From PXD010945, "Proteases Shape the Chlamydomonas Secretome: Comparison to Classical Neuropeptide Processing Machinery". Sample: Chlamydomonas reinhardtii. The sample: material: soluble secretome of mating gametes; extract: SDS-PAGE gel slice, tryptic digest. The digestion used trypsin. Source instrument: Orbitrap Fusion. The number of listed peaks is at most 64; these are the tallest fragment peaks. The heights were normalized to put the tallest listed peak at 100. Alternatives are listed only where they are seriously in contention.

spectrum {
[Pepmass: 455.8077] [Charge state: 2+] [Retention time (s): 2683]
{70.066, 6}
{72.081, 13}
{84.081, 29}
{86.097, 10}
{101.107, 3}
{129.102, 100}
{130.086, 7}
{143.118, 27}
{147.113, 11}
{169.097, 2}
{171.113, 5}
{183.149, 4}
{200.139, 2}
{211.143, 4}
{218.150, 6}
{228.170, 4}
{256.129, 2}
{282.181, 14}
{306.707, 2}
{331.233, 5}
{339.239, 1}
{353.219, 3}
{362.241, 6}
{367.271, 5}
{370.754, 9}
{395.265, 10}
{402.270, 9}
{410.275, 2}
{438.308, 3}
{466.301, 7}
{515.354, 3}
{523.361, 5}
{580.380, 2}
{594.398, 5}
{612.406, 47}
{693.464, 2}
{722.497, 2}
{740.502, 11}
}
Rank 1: AVKPIALAK
Estimated probability: 99%
Molecular formula: C43H79N11O10
Precursor error: -0.3 ppm
Share of listed intensity explained: 94%
Bonds covered: 7 of 8
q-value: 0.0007
Source protein: dihydropyrimidine dehydrogenase (NADP(+)) (CHLRE_13g578750v5, A0A2K3D064)
Residues: 292-300
Protein's organism: Chlamydomonas reinhardtii
Stretches of unproven order: A1-V2
Interpreted peaks: y1-H2O at 129.102, y6 at 612.406, immonium K-NH3 at 84.081, a2 at 143.118, b3-NH3 at 282.181, immonium V at 72.081, y1 at 147.113, y7 at 740.502, immonium L/I at 86.097, PIAL internal at 395.265, y7²⁺ at 370.754, y4 at 402.270, y1-NH3 at 130.086, PIALA internal at 466.301, immonium P at 70.066, y2 at 218.150, y7-NH3²⁺ at 362.241, b2 at 171.113, y3 at 331.233, PI-CO internal at 183.149, PI internal at 211.143, VK internal at 228.170, VKPI internal at 438.308, y5 at 515.354, immonium K at 101.107, KPIA internal at 410.275, b6 at 580.380, y6²⁺ at 306.707, b7 at 693.464, y2-H2O at 200.139, KPI internal at 339.239